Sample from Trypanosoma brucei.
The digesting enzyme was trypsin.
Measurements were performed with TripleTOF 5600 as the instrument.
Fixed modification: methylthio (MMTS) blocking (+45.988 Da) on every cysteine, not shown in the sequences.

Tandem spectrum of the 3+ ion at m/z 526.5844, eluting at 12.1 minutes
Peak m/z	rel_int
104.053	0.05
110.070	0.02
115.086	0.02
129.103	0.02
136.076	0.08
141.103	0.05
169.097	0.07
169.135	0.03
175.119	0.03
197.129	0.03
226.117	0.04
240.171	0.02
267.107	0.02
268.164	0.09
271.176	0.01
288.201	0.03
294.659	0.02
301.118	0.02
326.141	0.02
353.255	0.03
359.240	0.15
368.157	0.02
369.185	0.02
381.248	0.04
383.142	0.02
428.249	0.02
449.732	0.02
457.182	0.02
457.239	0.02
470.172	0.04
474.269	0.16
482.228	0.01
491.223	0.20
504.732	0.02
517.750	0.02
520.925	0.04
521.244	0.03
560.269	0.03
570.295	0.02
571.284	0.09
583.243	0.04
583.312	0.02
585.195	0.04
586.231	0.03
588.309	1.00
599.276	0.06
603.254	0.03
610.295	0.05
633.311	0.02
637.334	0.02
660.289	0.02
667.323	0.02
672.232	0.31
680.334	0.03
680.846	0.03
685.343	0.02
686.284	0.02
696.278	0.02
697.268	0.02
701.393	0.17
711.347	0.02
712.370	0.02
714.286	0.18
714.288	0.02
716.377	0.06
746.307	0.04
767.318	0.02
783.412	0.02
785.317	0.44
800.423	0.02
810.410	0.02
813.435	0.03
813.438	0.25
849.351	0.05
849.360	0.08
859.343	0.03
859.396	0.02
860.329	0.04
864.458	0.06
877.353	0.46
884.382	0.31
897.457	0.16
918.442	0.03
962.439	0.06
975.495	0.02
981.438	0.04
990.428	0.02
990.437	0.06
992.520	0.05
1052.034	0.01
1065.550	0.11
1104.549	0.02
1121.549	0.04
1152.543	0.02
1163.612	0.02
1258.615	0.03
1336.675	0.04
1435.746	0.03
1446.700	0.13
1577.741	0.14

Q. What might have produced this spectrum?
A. MSTHEQYINDAIR
Reliability: near certain

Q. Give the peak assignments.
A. [(588.309, "y_5"), (877.353, "b_7"), (701.393, "y_6"), (474.269, "y_4"), (359.240, "y_3"), (1577.741, "prec"), (1446.700, "y_12"), (571.284, "y_5-NH3"), (136.076, "Imm-Y"), (849.360, "a_7"), (864.458, "y_7"), (990.437, "b_8"), (962.439, "a_8"), (104.053, "Imm-M"), (992.520, "y_8"), (1121.549, "y_9"), (860.329, "b_7-NH3"), (586.231, "b_5"), (1258.615, "y_10"), (859.343, "b_7-H2O"), (175.119, "y_1"), (288.201, "y_2"), (680.334, "y_11++"), (457.182, "b_4"), (110.070, "Imm-H"), (570.295, "y_5-H2O"), (457.239, "y_4-NH3"), (975.495, "y_8-NH3"), (697.268, "b_6-NH3"), (1104.549, "y_9-NH3"), (267.107, "internal HE"), (696.278, "b_6-H2O"), (294.659, "y_5++"), (368.157, "internal THE"), (714.288, "b_6"), (271.176, "y_2-NH3")]

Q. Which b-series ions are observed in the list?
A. b4, b5, b6, b7 and b8.

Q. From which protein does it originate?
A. Dynamin, putative (Tb03.48K5.360, Q582Q9), residues 560 to 572.

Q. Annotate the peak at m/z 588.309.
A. At m/z 588.309 the ion is y_5, which denotes the last 5 residues (NDAIR), charge 1+.